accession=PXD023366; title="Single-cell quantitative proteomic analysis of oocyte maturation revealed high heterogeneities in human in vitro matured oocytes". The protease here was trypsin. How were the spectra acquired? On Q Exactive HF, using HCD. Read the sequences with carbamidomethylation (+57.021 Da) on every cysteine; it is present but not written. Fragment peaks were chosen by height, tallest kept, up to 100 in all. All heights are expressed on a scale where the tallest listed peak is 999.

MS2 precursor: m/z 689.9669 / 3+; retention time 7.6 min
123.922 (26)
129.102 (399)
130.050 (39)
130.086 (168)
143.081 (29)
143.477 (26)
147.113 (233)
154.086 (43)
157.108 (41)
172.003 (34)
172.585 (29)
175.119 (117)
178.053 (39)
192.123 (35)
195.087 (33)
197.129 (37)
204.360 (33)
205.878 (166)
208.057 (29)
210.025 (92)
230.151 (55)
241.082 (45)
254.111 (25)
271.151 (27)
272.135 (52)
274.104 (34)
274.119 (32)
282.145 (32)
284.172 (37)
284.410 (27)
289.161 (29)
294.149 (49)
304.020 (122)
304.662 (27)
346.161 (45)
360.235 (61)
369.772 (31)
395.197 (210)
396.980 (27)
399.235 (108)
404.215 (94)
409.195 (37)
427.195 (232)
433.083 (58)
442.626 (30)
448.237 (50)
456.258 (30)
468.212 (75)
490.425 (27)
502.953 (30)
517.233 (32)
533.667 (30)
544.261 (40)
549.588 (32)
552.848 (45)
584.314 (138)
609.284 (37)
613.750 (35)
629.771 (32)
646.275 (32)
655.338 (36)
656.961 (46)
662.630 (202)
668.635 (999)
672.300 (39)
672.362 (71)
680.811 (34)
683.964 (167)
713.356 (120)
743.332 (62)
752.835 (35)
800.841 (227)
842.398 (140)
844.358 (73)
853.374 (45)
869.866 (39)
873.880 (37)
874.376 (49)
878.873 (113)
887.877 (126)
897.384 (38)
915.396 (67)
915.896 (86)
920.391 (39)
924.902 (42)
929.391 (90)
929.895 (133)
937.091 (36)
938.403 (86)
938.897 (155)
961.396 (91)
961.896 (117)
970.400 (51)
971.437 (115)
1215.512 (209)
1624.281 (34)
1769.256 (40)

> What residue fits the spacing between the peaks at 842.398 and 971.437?
The two peaks differ by 129.039; this matches glutamate (E), residue mass 129.043.

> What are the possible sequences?
RLEGQEEEEDNRDSSM[Oxidation]K, confident

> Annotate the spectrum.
[(129.10, "y(1)-H2O"), (130.09, "y(1)-NH3"), (147.11, "y(1)"), (230.15, "y(2)-CH4SO"), (294.15, "y(2)"), (395.20, "y(7)-CH4SO(2+)"), (399.24, "b(3)"), (404.22, "y(4)-CH4SO"), (427.20, "y(7)(2+)"), (456.26, "b(4)"), (468.21, "y(4)"), (584.31, "b(5)"), (613.75, "y(10)(2+)"), (668.64, "parent-CH4SO(3+)"), (683.96, "parent-H2O(3+)"), (713.36, "b(6)"), (743.33, "b(12)(2+)"), (800.84, "b(13)(2+)"), (842.40, "b(7)"), (844.36, "b(14)(2+)"), (853.37, "y(7)"), (878.87, "b(15)-H2O(2+)"), (887.88, "b(15)(2+)"), (961.40, "b(16)(2+)"), (961.90, "b(16)(2+) isotope"), (971.44, "b(8)"), (1215.51, "b(10)")]